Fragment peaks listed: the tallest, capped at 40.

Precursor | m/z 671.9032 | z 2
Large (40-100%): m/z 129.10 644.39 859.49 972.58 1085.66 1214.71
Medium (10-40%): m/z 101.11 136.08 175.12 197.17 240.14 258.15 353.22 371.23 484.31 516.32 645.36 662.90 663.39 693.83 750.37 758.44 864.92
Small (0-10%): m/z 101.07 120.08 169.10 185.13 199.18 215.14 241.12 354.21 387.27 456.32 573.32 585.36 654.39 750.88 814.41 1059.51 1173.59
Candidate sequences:
1. KEILTLEEIVR	very high, 99%
Error: +3.8 ppm; Intensity explained: 69%; From protein: GTP 3',8-cyclase (moaA, A0A1M6ACG8); Location: 80-90
Interpreted peaks: a1 = 101.11, y1 = 175.12, internal LT = 215.14, b2-H2O = 240.14, b2-NH3 = 241.12, b2 = 258.15, b3-H2O = 353.22, b3-NH3 = 354.21, b3 = 371.23, y3 = 387.27, a4 = 456.32, b4 = 484.31, y4 = 516.32, b5 = 585.36, y5 = 645.36, p-H2O++ = 662.90, p-NH3++ = 663.39, y6 = 758.44, y7 = 859.49, y8 = 972.58, y9 = 1085.66, y10 = 1214.71

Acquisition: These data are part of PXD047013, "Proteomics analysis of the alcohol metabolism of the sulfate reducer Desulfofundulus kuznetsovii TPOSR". The specimen is from Desulfofundulus sp. TPOSR. The study asks which enzymes a newly isolated thermophilic sulfate reducer uses to oxidise methanol, since its methyl transferase operon is incomplete. Cells were grown with sulfate and methanol, ethanol or lactate as electron donor, in medium with or without cobalt and vitamin B12, and whole-cell proteomes were compared by label-free quantification. Experimental condition: strain: TPOSR (DSM 110707); genome: GCF_011393055.1; material: cells; treatment: lactate (20 mM) as electron donor; time: mid-exponential phase. The protease used was trypsin. The measurements used Orbitrap Exploris 480 as the mass spectrometer and HCD for fragmentation.